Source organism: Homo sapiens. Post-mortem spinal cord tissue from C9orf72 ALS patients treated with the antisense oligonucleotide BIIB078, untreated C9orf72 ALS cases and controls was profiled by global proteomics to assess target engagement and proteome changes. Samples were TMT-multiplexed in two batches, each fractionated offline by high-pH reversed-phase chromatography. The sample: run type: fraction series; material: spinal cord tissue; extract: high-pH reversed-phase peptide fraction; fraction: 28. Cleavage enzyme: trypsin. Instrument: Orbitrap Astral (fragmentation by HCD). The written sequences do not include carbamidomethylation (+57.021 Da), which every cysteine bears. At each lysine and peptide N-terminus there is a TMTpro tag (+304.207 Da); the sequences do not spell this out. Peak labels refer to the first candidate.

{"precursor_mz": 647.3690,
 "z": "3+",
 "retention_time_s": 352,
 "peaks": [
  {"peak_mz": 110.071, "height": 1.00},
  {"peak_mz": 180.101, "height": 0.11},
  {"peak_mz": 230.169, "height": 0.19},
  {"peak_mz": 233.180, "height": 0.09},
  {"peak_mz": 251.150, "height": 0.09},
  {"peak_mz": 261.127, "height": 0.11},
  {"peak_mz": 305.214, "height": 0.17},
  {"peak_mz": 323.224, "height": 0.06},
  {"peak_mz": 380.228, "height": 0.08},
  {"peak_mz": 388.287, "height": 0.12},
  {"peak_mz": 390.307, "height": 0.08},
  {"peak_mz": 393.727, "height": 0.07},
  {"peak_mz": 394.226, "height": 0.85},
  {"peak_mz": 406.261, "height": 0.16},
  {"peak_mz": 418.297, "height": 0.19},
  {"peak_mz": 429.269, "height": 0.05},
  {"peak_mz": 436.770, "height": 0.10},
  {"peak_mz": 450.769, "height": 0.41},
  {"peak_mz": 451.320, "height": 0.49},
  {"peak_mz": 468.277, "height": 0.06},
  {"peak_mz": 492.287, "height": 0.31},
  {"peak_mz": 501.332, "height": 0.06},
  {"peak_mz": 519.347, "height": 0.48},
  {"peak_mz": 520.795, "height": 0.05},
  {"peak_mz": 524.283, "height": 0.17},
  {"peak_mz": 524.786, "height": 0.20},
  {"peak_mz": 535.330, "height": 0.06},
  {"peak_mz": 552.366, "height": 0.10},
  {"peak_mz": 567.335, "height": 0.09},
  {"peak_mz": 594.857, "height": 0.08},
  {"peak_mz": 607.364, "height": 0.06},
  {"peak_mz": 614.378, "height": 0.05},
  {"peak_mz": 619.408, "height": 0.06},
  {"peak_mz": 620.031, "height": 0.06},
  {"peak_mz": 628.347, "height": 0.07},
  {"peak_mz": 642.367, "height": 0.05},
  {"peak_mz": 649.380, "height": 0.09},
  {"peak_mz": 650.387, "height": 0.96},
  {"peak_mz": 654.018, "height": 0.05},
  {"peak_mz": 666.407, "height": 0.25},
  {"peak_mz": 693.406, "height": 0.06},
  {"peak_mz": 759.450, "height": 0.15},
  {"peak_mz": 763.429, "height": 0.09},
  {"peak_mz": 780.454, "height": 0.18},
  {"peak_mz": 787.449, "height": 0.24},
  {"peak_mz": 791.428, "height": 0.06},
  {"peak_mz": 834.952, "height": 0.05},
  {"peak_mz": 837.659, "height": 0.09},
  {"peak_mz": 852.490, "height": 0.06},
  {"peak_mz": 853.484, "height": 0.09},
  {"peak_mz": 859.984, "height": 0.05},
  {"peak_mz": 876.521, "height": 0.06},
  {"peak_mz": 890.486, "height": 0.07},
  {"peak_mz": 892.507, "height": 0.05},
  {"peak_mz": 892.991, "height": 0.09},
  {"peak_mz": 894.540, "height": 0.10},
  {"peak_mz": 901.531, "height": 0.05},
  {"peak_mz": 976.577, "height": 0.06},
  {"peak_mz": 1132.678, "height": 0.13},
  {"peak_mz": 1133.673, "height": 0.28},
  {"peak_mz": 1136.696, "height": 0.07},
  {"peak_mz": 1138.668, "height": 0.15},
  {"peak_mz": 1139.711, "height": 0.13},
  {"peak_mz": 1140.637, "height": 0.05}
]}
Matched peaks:
* 110.071 = immonium H
* 251.150 = internal-HL
* 261.127 = internal-LM[Oxidation]
* 305.214 = tag ion
* 394.226 = b4(2+)
* 406.261 = b1
* 450.769 = b5(2+)
* 451.320 = y1
* 501.332 = b2-18
* 519.347 = b2
* 520.795 = y6(2+)
* 524.283 = b6(2+)
* 524.786 = b6(2+) isotope
* 552.366 = y2
* 649.380 = y3-17
* 650.387 = b3
* 666.407 = y3
* 759.450 = a4
* 763.429 = y4-17
* 780.454 = y4
* 787.449 = b4
* 876.521 = y5-17
* 976.577 = y6-64
What it could be:
1) TIMHLM[Oxidation]INNTK 99%
Formula: C72[13C]14H148N18[15N]4O23S2
Intensity explained: 63%
Bonds covered: 10 of 10
Neutral mass: 1939.085 Da